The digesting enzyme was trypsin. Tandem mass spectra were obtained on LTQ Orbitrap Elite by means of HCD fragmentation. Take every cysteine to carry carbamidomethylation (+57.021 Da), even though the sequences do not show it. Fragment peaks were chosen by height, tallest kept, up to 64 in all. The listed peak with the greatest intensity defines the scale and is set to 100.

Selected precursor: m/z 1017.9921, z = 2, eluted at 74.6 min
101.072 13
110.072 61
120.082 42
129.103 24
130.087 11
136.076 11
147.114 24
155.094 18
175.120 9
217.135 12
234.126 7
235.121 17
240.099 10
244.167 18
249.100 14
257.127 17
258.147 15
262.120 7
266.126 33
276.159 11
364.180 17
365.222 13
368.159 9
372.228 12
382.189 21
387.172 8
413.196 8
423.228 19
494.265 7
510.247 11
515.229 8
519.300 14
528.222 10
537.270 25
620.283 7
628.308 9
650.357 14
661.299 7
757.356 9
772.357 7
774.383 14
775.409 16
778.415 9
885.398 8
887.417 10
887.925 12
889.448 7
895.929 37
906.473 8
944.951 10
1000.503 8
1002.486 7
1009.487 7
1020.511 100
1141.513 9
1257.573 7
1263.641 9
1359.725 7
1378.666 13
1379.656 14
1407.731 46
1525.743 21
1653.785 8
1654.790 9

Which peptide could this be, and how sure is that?
- FPHQFDTQQQQLNFEK (confident, 99%)

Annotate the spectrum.
imm. H: 110.072
imm. F: 120.082
y(14)(2+): 895.929
int HQ: 266.126
y(4): 537.270
y(1): 147.114
y(1)-H2O: 129.103
y(12): 1525.743
b(3): 382.189
y(3): 423.228
int QQ: 257.127
b(3)-H2O: 364.180
int PH: 235.121
y(2)-H2O: 258.147
y(5): 650.357
y(11): 1378.666
imm. Q: 101.072
y(14)-NH3(2+)+i: 887.925
a(2): 217.135
y(2): 276.159
y(1)-NH3: 130.087
b(4): 510.247
int HQFD: 528.222
y(14)-NH3(2+): 887.417
b(15)(2+): 944.951
y(10): 1263.641
y(6): 778.415
y(13)+i: 1654.790
y(13): 1653.785
y(7): 906.473
int HQF: 413.196
precursor-NH3(2+): 1009.487
int NF: 262.120
b(10)-H2O(2+): 620.283
y(7)-NH3: 889.448
b(6): 772.357
int NF-CO: 234.126
b(10): 1257.573

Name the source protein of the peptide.
Coatomer subunit zeta (CAALFM_CR03600CA, Q5A006), residues 43 to 58.

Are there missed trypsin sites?
None.

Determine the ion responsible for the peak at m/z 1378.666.
Assignment for m/z 1378.666: y(11), i.e. the last 11 residues (DTQQQQLNFEK), charge 1+.

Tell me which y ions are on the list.
y1, y2, y3, y4, y5, y6, y7, y10, y11, y12, y13 and y14.